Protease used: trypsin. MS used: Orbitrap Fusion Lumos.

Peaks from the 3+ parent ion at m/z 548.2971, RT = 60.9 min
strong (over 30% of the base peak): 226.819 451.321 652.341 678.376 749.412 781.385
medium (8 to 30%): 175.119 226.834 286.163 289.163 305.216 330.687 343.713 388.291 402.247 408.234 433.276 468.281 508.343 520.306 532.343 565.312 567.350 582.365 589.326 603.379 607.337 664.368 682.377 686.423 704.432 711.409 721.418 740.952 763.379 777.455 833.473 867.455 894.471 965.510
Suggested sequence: (tmtpro)-QSSAALESYLNR
Match confidence: 99%
Mods: a TMTpro tag on the N-terminus
Molecular formula: C64[13C]7H116N18[15N]2O24
Matched intensity: 47%
Bonds covered: 11 of 11
Precursor neutral mass: 1641.869 Da
Stretches of unproven order: none
Peak annotations: b5 at 749.412; y5 at 652.341; b4 at 678.376; y6 at 781.385; b3-H2O at 589.326; b3 at 607.337; y7 at 894.471; y1 at 175.119; y4 at 565.312; intact tag at 305.216; y8 at 965.510; y3 at 402.247; b1 at 433.276; y6-H2O at 763.379; y2 at 289.163; b2 at 520.306; a5 at 721.418